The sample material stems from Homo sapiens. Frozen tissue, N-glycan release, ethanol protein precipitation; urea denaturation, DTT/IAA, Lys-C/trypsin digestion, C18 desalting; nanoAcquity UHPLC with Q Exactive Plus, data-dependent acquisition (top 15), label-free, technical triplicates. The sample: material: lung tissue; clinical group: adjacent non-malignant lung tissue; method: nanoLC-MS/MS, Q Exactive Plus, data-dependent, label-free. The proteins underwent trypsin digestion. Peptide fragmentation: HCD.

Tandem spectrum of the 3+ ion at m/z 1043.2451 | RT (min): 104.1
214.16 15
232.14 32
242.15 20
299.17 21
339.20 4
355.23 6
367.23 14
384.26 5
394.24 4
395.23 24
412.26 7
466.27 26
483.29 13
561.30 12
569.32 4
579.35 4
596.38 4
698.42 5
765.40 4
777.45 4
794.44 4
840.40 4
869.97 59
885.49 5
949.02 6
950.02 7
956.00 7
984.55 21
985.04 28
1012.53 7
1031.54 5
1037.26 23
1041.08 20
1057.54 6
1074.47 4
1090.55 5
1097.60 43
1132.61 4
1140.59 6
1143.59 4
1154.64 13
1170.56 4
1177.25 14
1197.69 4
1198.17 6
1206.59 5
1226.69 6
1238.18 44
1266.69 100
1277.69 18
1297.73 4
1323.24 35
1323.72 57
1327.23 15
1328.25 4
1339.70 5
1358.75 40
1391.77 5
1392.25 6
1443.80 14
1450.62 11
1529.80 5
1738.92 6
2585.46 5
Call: QLGLALGPALGLLGDPFRPLPQQVN[Deamidated]LTDGR (55%); alternatively QLGLALGPALGLLGDPFRPLPQ[Deamidated]QVNLTDGR (15%); alternatively QLGLALGPALGLLGDPFRPLPQQ[Deamidated]VNLTDGR (15%)
Same sequence; the site is what is uncertain.
Protein: Collagen alpha-3(V) chain (COL5A3, P25940); Residues: 117-146; Organism: Homo sapiens
What each peak is (best match): 214.16: a2, 232.14: y2, 242.15: b2, 299.17: b3, 339.20: int. LPQ, 355.23: int. LGLA, 384.26: a4, 394.24: b4-H2O, 395.23: b4-NH3, 412.26: b4, 466.27: b5-NH3, 483.29: b5, 561.30: y5, 579.35: b6-NH3, 596.38: b6, 869.97: y15++, 956.00: y17++, 1012.53: y18++, 1037.26: prec-H2O+++, 1097.60: y20++, 1226.69: b24++, 1238.18: y23++, 1266.69: y24++, 1323.24: y25++, 1358.75: y26++, 1443.80: y28++, 1738.92: y15